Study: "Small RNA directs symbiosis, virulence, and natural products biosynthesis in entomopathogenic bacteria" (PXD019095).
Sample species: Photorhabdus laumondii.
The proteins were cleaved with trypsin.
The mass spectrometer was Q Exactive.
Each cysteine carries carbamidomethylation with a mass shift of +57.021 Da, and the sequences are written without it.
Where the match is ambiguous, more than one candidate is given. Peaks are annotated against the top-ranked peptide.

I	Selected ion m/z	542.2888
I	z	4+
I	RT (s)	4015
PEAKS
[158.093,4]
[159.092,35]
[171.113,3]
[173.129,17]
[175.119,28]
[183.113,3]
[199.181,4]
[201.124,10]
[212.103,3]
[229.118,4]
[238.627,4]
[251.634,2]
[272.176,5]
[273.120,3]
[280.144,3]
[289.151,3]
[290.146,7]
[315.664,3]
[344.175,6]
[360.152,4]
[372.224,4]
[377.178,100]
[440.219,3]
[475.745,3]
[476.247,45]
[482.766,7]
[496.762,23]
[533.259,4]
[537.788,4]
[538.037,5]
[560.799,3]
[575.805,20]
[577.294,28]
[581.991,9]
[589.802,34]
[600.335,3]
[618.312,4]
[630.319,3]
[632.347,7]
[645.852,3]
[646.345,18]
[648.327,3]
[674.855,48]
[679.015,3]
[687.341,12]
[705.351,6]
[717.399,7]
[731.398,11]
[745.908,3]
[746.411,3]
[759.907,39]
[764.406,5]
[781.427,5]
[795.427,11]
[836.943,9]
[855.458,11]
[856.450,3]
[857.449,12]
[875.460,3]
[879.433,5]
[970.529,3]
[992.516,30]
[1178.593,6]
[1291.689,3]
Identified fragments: y1 +R (175.12), y2 +D (290.15), y3 +S (377.18), y4 +V (476.25), y4 2+ (238.63), y5 +T (577.29), y5 2+ (289.15), y6 +A (648.33), y7 +G (705.35), y9 +GL (875.46), b2 +LD (229.12), b7 (855.46), b8 +H (992.52), b8 2+ (496.76), b9 +W (1178.59), b9 2+ (589.80), b10 +I (1291.69), b10 2+ (646.35), b11 2+ +G (674.86), b12 2+ +L (731.40), b13 2+ +G (759.91), b14 2+ +A (795.43), y1-NH3 (158.09), y2-NH3 (273.12), y3-NH3 (360.15), y5-H2O 2+ (280.14), y6-H2O (630.32), y6-H2O 2+ (315.66), y7-H2O (687.34), y7-H2O 2+ (344.18), y9-H2O (857.45), y10-H2O (970.53), b15-H2O 2+ (836.94), a2 (201.12), p-H2O 4+ (537.79), p-NH3 4+ (538.04), internal IG (171.11), W immonium (159.09), b7 M+1 (856.45)
Candidate: LDLDRIEHWIGLGATVSDR - confident, 99%
Mods: none
Formula: C95H152N28O30
Share of listed intensity explained: 81%
Bonds covered: 13 of 18
Observed mass: 2165.126 Da
Order taken from the database: L1-D2, L3-E7